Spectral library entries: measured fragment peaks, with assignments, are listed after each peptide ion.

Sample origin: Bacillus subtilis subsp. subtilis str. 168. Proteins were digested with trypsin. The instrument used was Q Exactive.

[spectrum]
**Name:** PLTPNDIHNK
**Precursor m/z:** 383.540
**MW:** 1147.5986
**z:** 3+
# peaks
110.072:32 "immonium H"
129.066:8
129.102:32 "y1-H2O"
130.086:14 "y1-NH3"
131.082:17 "y2²⁺"
141.066:15
142.123:10
147.113:22 "y1"
152.107:6
159.076:13
159.112:6
171.113:8
183.149:56 "a2"
187.144:10
197.128:100
210.513:7
211.144:26 "b2"
212.103:11
215.139:49
225.123:30
226.119:5
244.130:7 "y2-NH3"
252.108:15
261.156:21 "y2"
270.118:6
294.147:16
301.188:11
312.191:24 "b3"
327.129:15 "internal PND"
365.182:32
381.190:6 "y3-NH3"
398.215:32 "y3"
419.214:6 "y7²⁺"
441.245:8
459.256:36
505.242:21
523.255:39
626.326:6 "y5"
740.366:6 "y6"
837.424:9 "y7"
P(correct): 99%

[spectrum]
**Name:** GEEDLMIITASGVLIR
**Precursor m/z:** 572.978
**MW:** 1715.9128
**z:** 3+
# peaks
102.055:26 "immonium E"
116.071:8
120.081:12
124.039:7
129.102:9
141.066:38
145.098:21 "internal TA-CO"
159.077:52 "a2"
173.091:16 "internal TA"
175.119:20 "y1"
187.072:59 "b2"
217.136:23 "internal LM-CO"
229.118:15 "internal DL"
245.078:12 "internal ED"
245.134:14 "internal LM"
275.055:8
358.160:24 "internal EDL"
360.159:14 "internal DLM"
401.284:14 "y3"
544.229:18 "b5"
557.374:36 "y5"
644.411:83 "y6"
675.261:8 "b6"
715.448:28 "y7"
816.498:100 "y8"
929.568:10 "y9"
930.583:15
P(correct): 99%